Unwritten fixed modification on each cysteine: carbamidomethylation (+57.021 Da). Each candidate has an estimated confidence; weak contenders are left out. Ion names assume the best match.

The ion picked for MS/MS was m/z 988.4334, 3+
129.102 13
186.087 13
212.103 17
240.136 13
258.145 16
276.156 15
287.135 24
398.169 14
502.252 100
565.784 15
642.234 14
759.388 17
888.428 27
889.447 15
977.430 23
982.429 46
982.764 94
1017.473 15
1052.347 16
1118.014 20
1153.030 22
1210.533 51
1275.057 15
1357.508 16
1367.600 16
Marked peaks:
| m/z | ion |
|---|---|
| 276.156 | y2 |
| 502.252 | y4 |
| 759.388 | y6 |
| 888.428 | y7 |
| 1017.473 | y8 |
| 565.784 | y9(2+) |
| 1153.030 | y21(2+) |
| 1210.533 | y22(2+) |
| 1275.057 | y23(2+) |
| 1367.600 | y25(2+) |
| 287.135 | b3 |
| 129.102 | y1-18 |
| 258.145 | y2-18 |
| 212.103 | b2-18 |
| 398.169 | b4-17 |
| 642.234 | b6-17 |
| 1357.508 | b13-17 |
| 982.429 | precursor-18(3+) |
| 982.764 | precursor-17(3+) |
| 186.087 | internal-GQ |
Likeliest peptide: QTGQEDAGDDNKDSTAAELEEKEPEEK
Estimated confidence: 0.90
PTMs: none | Formula: C118H187N33O56 | Theoretical neutral mass: 2962.2799 Da | Mass error: -0.5 ppm | Intensity explained: 87% | Bond coverage: 11 of 26 | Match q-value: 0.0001 | Protein: Hyaluronan/mRNA-binding protein domain-containing protein (LOC101260416, A0A494G9G6) | Residues: 151-177 | Order not fixed by the main ion series: Q1-T2, A7-E18, K22-E23, P24-E25, E26-K27

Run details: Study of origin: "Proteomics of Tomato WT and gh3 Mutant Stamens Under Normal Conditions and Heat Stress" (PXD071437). Species: Solanum lycopersicum. Conditions of this sample: strain: Micro-Tom; material: stamens from 10 mm floral buds. For digestion, trypsin was used. The mass spectrometer was Q Exactive.